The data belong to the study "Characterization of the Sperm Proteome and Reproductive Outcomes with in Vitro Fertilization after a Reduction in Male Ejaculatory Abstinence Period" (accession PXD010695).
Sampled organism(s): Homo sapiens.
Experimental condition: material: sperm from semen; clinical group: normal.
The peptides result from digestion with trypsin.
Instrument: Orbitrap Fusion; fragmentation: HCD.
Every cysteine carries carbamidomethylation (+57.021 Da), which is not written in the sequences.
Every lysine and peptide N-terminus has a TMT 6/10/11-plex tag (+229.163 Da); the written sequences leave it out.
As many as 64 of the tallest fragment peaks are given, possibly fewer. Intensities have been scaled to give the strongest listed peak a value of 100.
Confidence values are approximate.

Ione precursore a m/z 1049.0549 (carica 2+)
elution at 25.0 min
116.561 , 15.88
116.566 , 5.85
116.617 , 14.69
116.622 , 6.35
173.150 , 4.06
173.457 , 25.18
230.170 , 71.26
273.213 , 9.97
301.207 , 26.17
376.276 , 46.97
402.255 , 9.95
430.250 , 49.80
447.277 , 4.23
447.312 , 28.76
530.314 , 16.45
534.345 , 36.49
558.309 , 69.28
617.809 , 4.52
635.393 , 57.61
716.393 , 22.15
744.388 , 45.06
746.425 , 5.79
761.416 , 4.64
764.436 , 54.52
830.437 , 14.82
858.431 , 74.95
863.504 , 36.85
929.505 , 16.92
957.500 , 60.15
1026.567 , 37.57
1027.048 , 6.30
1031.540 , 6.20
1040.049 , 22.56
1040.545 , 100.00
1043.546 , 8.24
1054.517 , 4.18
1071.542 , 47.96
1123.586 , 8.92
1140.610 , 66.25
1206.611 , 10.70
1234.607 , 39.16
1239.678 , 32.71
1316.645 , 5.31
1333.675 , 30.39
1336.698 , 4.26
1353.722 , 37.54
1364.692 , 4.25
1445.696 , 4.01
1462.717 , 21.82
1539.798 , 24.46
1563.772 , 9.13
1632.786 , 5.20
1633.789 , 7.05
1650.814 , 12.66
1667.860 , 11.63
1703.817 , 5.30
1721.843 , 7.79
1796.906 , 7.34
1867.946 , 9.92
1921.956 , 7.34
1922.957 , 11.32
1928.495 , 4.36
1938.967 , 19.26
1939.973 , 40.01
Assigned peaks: y1 +K 376.276; y2 +A 447.312; y3 +S 534.345; y4 +T 635.393; y5 +E 764.436; y6 +V 863.504; y7 +Y 1026.567; y8 +N 1140.610; y9 +V 1239.678; y10 +N 1353.722; y11 +W 1539.798; y12 +Q 1667.860; y13 +E 1796.906; b1 +A 301.207; b2 +E 430.250; b3 +Q 558.309; b4 +W 744.388; b5 +N 858.431; b6 +V 957.500; b7 +N 1071.542; b8 +Y 1234.607; b9 +V 1333.675; b10 +E 1462.717; b11 +T 1563.772; b13 +SA 1721.843; y5-H2O 746.425; y8-NH3 1123.586; y10-NH3 1336.698; b7-NH3 1054.517; b9-NH3 1316.645; b10-NH3 1445.696; b12-H2O 1632.786; b13-H2O 1703.817; a1 273.213; a2 402.255; a3 530.314; a4 716.393; a5 830.437; a6 929.505; a7 1043.546; a8 1206.611; prec-H2O(2+) 1040.049; prec-NH3(2+) 1040.545; whole tag 230.170; b12-H2O+i 1633.789
Best hit: AEQWNVNYVETSAK
Probability: 99%
Mods: only the fixed ones
Molecular formula: C88[13C]8H147N21[15N]2O29
Error: +0.4 ppm
Backbone bonds with an ion: 13 of 13
Source protein: Ras-related protein Ral-A (RALA, P11233)
Protein's organism: Homo sapiens
Measured neutral mass: 2096.095 Da
Residues the ladder does not order: none